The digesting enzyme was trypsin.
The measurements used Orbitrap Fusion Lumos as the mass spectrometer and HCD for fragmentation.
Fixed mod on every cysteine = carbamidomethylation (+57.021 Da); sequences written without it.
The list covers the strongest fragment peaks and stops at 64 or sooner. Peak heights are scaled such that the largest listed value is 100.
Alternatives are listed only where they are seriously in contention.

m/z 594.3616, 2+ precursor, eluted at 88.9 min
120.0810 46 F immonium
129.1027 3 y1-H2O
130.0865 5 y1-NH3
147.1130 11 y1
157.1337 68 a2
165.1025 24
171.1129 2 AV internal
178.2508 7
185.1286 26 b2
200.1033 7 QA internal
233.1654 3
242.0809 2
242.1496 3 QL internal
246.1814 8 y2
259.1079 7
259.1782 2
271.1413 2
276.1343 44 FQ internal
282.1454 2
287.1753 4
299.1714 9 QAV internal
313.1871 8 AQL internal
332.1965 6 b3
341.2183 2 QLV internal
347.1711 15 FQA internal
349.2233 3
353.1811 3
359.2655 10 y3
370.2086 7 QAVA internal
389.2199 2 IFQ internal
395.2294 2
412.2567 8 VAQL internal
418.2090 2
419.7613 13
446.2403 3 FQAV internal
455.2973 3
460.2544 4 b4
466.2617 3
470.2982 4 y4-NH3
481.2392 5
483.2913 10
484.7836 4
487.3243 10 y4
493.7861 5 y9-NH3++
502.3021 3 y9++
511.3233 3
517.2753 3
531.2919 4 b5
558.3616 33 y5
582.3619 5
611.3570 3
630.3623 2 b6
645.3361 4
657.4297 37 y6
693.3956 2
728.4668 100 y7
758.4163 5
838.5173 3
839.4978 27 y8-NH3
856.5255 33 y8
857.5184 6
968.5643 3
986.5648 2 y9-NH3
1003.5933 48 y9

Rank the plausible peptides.
  AIFQAVAQLVK	99%

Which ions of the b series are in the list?
b2, b3, b4, b5 and b6.